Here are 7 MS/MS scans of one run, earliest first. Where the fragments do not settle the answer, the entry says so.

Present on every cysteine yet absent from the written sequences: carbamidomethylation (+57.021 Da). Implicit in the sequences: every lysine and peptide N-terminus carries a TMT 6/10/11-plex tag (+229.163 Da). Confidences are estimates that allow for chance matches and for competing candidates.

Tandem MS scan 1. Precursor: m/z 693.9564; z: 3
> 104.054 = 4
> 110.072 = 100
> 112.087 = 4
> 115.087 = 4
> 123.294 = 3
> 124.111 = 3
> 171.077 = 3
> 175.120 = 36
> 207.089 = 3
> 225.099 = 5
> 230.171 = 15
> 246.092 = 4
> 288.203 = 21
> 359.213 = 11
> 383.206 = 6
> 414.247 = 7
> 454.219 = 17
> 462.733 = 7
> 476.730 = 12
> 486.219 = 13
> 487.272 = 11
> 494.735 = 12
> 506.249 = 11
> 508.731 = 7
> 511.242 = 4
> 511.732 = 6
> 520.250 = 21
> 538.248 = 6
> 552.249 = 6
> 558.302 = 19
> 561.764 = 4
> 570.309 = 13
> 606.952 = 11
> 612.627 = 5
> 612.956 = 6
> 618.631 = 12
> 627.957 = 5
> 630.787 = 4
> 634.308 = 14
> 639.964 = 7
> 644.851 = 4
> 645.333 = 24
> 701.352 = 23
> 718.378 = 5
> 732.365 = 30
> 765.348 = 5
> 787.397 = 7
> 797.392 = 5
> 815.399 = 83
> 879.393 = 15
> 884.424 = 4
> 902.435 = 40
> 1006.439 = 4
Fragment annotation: {"175.12": "y1 +R", "288.20": "y2 +L", "359.21": "b1 +E", "487.27": "b2 +Q", "634.31": "b3 +M[Oxidation]", "765.35": "b4 +M", "879.39": "b5 +N", "508.73": "b6(2+) +H", "552.25": "b7(2+) +S", "414.25": "y4-98", "558.30": "y6-98", "645.33": "y7-98", "732.37": "y8-98", "570.31": "b3-64", "701.35": "b4-64", "815.40": "b5-64", "207.09": "internal-HS-18", "225.10": "internal-HS", "246.09": "internal-MN", "104.05": "immonium M", "110.07": "immonium H", "112.09": "immonium R-17", "230.17": "tag ion"}
Call: EQM[Oxidation]MNHSM[Oxidation]SSGSGS[Phospho]LR, medium; or EQM[Oxidation]MNHSM[Oxidation]SSGS[Phospho]GSLR, very low
The doubt is over which residue is modified.
Source protein: Disks large homolog 2 (Dlg2, Q91XM9)
Position in protein: 517-532

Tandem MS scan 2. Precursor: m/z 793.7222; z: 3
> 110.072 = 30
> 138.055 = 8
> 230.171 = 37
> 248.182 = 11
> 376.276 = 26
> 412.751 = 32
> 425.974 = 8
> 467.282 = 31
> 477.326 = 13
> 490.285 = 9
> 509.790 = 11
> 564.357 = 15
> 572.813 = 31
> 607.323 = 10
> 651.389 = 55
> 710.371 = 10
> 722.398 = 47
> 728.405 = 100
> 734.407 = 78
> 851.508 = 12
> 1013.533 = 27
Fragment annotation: {"376.28": "y1 +K", "477.33": "y2 +T", "564.36": "y3 +S", "651.39": "y4 +S", "851.51": "y6 +SL", "412.75": "b5-98(2+)", "509.79": "b7-98(2+)", "110.07": "immonium H", "230.17": "tag ion"}
Call: QRIS[Phospho]QHGGS[Phospho]STSLSSTK, very low; or QRIS[Phospho]QHGGSS[Phospho]TSLSSTK, very low; or QRIS[Phospho]QHGGSST[Phospho]SLSSTK, very low; or QRISQHGGS[Phospho]S[Phospho]TSLSSTK, very low
The doubt is over which residue is modified.

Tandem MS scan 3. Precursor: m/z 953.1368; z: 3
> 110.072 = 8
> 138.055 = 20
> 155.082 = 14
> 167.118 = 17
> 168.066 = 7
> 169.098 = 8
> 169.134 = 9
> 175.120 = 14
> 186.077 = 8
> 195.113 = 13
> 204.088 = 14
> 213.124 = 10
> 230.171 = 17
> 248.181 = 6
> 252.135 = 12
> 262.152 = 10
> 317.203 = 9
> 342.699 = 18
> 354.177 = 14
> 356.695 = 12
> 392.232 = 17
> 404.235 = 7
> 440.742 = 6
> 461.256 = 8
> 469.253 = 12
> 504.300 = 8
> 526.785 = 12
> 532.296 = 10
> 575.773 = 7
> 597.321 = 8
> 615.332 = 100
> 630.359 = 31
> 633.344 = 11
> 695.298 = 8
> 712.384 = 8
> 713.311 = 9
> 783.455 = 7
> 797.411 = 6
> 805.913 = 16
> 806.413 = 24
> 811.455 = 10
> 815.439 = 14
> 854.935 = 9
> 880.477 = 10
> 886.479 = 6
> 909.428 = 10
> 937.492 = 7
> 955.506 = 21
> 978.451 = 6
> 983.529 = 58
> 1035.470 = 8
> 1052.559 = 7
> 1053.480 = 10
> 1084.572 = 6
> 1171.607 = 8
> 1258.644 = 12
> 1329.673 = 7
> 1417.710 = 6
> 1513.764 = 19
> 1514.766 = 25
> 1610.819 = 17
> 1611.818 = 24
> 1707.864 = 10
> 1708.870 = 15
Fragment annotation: {"175.12": "y1 +R", "262.15": "y2 +S", "630.36": "y6", "815.44": "y8 +GQ", "886.48": "y9 +A", "983.53": "y10 +P", "1084.57": "y11 +T", "1171.61": "y12 +S", "1258.64": "y13 +S", "1329.67": "y14 +A", "1513.76": "y16 +PS", "1610.82": "y17 +P", "805.91": "y17(2+)", "1707.86": "y18 +P", "317.20": "b1 +S", "404.24": "b2 +S", "461.26": "b3 +G", "532.30": "b4 +A", "713.31": "b5 +T[Phospho]", "909.43": "b7 +PV", "1053.48": "b9 +SG", "615.33": "b5-98", "695.30": "b5-18", "712.38": "b6-98", "811.46": "b7-98", "978.45": "b8-18", "955.51": "b9-98", "1035.47": "b9-18", "1052.56": "b10-98", "504.30": "a4", "155.08": "internal-GP", "167.12": "internal-PP-28", "169.10": "internal-PA", "195.11": "internal-PP", "252.14": "internal-GPP", "354.18": "internal-PAGQ", "230.17": "tag ion", "806.41": "y17(2+)+i", "1514.77": "y16+i", "1611.82": "y17+i", "1708.87": "y18+i"}
Call: SSGAT[Phospho]PVSGPPPPSASSTPAGQPTAVSR, high
PTMs: phosphorylation on T5
Calculated monoisotopic mass: 2856.3858 Da
Source protein: SRC kinase signaling inhibitor 1 (Srcin1, Q9QWI6)
Position in protein: 687-714
Stretches of unproven order: P6-V7, S8-G9, P13-S14, G21-Q22, P23-V26

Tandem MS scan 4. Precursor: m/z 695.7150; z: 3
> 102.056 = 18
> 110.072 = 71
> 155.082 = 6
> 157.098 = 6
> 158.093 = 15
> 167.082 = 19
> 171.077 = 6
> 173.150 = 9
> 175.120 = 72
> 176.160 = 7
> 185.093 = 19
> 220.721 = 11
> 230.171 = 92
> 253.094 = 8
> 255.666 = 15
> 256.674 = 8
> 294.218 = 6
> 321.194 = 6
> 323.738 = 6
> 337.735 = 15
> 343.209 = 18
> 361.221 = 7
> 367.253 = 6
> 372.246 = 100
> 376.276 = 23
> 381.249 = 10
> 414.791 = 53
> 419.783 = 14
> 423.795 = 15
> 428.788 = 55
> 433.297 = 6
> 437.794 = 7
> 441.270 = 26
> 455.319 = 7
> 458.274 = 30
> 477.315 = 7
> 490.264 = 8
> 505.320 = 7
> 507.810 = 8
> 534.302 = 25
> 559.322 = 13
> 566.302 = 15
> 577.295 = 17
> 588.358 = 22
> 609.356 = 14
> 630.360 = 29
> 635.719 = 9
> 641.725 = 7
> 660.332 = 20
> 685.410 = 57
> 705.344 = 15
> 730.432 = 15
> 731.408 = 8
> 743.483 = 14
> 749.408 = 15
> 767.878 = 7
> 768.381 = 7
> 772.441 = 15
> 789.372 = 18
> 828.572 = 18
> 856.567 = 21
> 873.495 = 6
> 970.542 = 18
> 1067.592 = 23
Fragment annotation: {"376.28": "y1 +K", "505.32": "y2 +E", "749.41": "y4 +PM[Oxidation]", "566.30": "y8(2+)", "294.22": "b1(2+) +K", "337.74": "b2(2+) +S", "588.36": "y3-64", "685.41": "y4-64", "772.44": "y5-64", "873.50": "y6-64", "970.54": "y7-64", "1067.59": "y8-64", "534.30": "y8-64(2+)", "743.48": "b3-98", "372.25": "b3-98(2+)", "856.57": "b4-98", "428.79": "b4-98(2+)", "477.32": "b5-98(2+)", "102.06": "immonium E", "230.17": "tag ion"}
Call: KSS[Phospho]LPPTSPM[Oxidation]EK, fairly high
PTMs: phosphorylation on S3 and oxidation on M10
Calculated monoisotopic mass: 2084.1197 Da
Source protein: NHS-like protein 2 (Nhsl2, B1AXH1)
Position in protein: 751-762
Stretches of unproven order: S3-L4, P5-S8, P9-M10

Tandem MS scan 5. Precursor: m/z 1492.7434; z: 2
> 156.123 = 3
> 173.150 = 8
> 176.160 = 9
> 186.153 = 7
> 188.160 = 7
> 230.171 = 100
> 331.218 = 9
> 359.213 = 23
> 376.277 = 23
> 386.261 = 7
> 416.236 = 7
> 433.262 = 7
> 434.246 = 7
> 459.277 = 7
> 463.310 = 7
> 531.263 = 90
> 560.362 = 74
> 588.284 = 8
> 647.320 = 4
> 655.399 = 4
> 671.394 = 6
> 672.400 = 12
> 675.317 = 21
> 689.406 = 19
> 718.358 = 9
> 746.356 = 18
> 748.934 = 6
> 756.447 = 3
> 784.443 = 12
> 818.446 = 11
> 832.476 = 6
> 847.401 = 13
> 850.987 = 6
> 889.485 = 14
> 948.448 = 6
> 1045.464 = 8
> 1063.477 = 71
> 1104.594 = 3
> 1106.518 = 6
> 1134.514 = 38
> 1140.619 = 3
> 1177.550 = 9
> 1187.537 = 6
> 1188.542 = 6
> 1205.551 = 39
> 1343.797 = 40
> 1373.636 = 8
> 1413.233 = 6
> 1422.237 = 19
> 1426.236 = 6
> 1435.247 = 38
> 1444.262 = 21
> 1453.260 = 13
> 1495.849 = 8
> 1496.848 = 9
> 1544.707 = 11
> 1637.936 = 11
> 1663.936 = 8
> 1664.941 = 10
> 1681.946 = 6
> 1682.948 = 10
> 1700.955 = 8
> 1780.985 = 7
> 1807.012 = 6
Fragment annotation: {"376.28": "y1 +K", "463.31": "y2 +S", "560.36": "y3 +P", "689.41": "y4 +E", "818.45": "y5 +E", "889.49": "y6 +A", "1343.80": "y8 +PK", "359.21": "b1 +E", "416.24": "b2 +G", "531.26": "b3 +D", "588.28": "b4 +G", "675.32": "b5 +S", "746.36": "b6 +A", "847.40": "b7 +T", "948.45": "b8 +T", "1063.48": "b9 +D", "1134.51": "b10 +A", "1205.55": "b11 +A", "1373.64": "b13 +PA", "671.39": "y4-18", "1681.95": "y12-98", "1045.46": "b9-18", "1187.54": "b11-18", "331.22": "a1", "647.32": "a5", "718.36": "a6", "1106.52": "a10", "1177.55": "a11", "655.40": "internal-PKAE", "784.44": "internal-PKAEE", "230.17": "tag ion", "1188.54": "b11-18+i", "1682.95": "y12-98+i"}
Call: EGDGSATTDAAPATS[Phospho]PKAEEPSK, fairly high
PTMs: phosphorylation on S15
Calculated monoisotopic mass: 2983.4632 Da
Source protein: Neuromodulin (Gap43, P06837)
Position in protein: 82-104
Stretches of unproven order: P12-A13, T14-S15, P16-K17

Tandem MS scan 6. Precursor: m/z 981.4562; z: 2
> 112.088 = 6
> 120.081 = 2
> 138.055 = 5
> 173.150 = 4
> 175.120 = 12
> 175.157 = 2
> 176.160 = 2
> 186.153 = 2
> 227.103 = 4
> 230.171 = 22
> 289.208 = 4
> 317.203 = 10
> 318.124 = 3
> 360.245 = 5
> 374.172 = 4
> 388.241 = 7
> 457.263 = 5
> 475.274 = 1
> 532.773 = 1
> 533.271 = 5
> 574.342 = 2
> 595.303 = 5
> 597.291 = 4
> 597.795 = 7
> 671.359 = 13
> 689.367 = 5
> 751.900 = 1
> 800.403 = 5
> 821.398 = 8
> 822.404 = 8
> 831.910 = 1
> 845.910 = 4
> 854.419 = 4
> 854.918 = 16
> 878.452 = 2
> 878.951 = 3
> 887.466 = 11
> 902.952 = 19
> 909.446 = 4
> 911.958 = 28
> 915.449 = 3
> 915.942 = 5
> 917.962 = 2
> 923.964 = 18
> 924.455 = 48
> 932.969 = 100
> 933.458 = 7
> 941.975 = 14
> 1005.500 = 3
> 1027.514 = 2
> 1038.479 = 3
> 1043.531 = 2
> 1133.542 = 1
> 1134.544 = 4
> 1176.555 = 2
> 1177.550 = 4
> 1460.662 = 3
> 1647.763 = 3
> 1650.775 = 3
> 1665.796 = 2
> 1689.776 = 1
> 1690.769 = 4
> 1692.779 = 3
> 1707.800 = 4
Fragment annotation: {"175.12": "y1 +R", "595.30": "y4 +FIC", "821.40": "y6 +PE", "532.77": "y8(2+) +SR", "597.29": "y9(2+) +E", "317.20": "b1 +S", "388.24": "b2 +A", "318.12": "y2-17", "1176.56": "y9-17", "457.26": "b3-98", "671.36": "b5-98", "800.40": "b6-98", "1043.53": "b8-98", "289.21": "a1", "360.25": "a2", "112.09": "immonium R-17", "120.08": "immonium F", "230.17": "tag ion", "822.40": "y6+i"}
Call: SAS[Phospho]VDESRPEFICR, fairly high; or SASVDES[Phospho]RPEFICR, very low
The doubt is over which residue is modified.
PTMs: phosphorylation on S3
Calculated monoisotopic mass: 1960.8917 Da
Source protein: Autophagy-related protein 2 homolog B (Atg2b, Q80XK6)
Position in protein: 494-507
Stretches of unproven order: S3-D5, S7-R8, P9-E10, F11-C13

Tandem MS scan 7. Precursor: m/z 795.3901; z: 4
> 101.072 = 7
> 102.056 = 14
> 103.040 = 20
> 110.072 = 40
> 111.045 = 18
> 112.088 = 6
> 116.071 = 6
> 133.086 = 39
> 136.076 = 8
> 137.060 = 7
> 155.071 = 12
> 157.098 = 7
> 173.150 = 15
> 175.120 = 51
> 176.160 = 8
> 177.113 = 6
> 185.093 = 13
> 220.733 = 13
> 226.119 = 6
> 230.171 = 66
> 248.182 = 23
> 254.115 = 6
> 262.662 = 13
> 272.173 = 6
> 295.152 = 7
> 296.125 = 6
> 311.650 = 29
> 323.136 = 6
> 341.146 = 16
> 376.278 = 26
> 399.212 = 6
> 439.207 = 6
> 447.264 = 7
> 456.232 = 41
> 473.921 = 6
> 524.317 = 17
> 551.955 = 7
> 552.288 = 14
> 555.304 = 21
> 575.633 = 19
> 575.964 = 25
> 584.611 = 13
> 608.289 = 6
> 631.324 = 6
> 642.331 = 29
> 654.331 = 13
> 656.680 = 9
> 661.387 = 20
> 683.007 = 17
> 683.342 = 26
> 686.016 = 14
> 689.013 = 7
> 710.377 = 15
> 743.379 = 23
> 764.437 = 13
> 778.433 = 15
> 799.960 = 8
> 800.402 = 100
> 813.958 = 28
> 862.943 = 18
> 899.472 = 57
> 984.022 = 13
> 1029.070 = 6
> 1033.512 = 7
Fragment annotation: {"175.12": "y1 +R", "399.21": "y3 +SH", "456.23": "y4 +G", "555.30": "y5 +V", "642.33": "y6 +S", "743.38": "y7 +T", "800.40": "y8 +G", "899.47": "y9 +V", "584.61": "b10(3+)", "608.29": "b11(3+) +A", "295.15": "y2-17", "439.21": "y4-17", "311.65": "b3-98(2+)", "710.38": "b8-98(2+)", "862.94": "b11-98(2+)", "157.10": "internal-VG", "185.09": "internal-PS", "110.07": "immonium H", "112.09": "immonium R-17", "136.08": "immonium Y", "230.17": "tag ion"}
Call: S[Phospho]RS[Phospho]PLDKDAYAPSSSVVGTSVGSHR, high
PTMs: phosphorylation on S1 and phosphorylation on S3
Calculated monoisotopic mass: 3177.5263 Da
Source protein: RNA-binding protein 15 (Rbm15, Q0VBL3)
Position in protein: 256-280
Stretches of unproven order: S1-Y10, P12-V16, S23-H24

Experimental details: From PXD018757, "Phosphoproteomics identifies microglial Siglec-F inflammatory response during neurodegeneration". Sample from Mus musculus. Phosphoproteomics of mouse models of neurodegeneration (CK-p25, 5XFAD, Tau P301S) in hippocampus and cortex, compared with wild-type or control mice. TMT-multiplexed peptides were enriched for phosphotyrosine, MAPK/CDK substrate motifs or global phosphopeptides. Recorded for this sample: method: TMT labelled, phosphopeptide enrichment, LC-MS/MS. The enzyme used for digestion was trypsin. Fragmentation by HCD.